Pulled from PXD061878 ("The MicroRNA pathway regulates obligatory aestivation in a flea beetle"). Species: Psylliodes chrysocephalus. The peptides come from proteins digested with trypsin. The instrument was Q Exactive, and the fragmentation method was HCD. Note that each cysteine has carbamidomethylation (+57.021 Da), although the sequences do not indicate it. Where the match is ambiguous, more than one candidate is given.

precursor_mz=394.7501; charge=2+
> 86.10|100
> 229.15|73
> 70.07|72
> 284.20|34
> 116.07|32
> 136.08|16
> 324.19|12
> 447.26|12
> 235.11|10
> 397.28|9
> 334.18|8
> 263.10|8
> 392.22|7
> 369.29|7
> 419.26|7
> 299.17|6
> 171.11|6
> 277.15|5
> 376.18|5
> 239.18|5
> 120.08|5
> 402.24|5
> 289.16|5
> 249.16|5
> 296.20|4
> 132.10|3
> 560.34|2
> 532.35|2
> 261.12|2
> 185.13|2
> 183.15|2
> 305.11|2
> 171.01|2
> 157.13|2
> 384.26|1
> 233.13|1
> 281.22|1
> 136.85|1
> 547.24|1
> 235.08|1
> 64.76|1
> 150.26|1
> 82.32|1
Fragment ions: 86.10 = L/I immonium | 229.15 = y2 | 70.07 = P immonium | 284.20 = b3 | 136.08 = Y immonium | 397.28 = b4 | 392.22 = y3 | 369.29 = a4 | 171.11 = b2 | 277.15 = int IY | 249.16 = int IY-CO | 132.10 = y1 | 560.34 = b5 | 532.35 = a5 | 261.12 = int YP | 233.13 = int YP-CO
Match: IGIIYPL
Assignment confidence: very likely, 95%
Could also be: none close
PTMs: none
Formula: C40H65N7O9
Bond coverage: 5 of 6
From protein: Pyruvate kinase (PSYICH_LOCUS8214, A0A9P0GF63)
Protein positions: 156-162
Organism: Psylliodes chrysocephalus
Neutral mass: 787.486 Da
Cleavage: one end was not made by the enzyme